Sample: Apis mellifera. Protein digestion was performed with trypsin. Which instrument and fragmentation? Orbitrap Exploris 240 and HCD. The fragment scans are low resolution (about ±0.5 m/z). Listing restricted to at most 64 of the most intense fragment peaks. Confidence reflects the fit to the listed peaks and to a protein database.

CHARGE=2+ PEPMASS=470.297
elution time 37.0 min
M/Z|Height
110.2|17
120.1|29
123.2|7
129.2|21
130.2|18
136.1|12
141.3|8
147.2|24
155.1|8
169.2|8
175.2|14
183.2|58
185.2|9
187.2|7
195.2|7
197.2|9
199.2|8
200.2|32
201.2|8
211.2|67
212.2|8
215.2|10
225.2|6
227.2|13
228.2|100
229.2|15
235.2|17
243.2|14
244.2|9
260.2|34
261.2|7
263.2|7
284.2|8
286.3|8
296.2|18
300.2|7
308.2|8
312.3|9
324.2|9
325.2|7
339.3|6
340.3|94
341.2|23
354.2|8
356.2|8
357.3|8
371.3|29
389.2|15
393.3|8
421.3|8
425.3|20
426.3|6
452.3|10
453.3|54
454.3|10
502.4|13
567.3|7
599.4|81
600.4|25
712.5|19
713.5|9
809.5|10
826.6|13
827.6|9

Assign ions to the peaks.
129.2: y1-H2O | 147.2: y1 | 200.2: a2 | 211.2: b2-NH3 | 228.2: b2 | 260.2: y2 | 300.2: y5++ | 324.2: b3-NH3 | 371.3: y3-H2O | 389.2: y3 | 421.3: b4-NH3 | 502.4: y4 | 599.4: y5 | 600.4: y5 iso1 | 712.5: y6 | 713.5: y6 iso1 | 809.5: y7-NH3 | 826.6: y7

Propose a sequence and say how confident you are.
INLPLEIK
Match confidence: 0.99